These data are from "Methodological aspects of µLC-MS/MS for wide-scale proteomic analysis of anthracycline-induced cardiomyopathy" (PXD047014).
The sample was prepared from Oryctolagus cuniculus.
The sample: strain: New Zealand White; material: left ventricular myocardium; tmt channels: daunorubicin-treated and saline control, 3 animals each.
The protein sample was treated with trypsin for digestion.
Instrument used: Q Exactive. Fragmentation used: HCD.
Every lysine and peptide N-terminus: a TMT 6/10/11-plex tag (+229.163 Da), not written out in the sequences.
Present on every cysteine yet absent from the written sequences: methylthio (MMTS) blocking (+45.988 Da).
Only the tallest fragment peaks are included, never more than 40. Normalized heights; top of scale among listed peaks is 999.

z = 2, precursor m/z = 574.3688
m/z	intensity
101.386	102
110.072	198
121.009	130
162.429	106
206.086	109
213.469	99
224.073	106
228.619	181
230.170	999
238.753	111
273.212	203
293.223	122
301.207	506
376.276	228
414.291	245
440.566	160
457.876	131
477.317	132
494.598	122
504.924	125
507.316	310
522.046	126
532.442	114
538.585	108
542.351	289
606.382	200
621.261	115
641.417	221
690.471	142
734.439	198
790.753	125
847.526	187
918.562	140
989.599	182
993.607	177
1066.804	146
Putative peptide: ALGAMVK, 0.70 or ALGAVMK, 0.20
The order of two neighbouring residues is in doubt.
Assigned peaks (first sequence): {"230.17": "whole tag", "273.21": "a1", "301.21": "b1", "376.28": "y1", "414.29": "b2", "542.35": "b4", "606.38": "y3", "734.44": "y5", "847.53": "y6"}